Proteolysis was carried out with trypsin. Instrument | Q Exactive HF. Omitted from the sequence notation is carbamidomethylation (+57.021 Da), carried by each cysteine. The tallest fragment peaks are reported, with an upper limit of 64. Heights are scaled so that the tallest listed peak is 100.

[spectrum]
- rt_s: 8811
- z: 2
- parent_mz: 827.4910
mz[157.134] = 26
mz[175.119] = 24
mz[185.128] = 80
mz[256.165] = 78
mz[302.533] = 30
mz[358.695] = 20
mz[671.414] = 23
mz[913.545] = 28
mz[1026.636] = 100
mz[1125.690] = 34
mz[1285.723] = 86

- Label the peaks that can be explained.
  y1 175.119
y7 671.414
y9 913.545
y10 1026.636
y11 1125.690
y12 1285.723
b2 185.128
b3 256.165
a2 157.134

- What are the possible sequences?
  LAALCVLELLAGLAAR
P(correct): 99%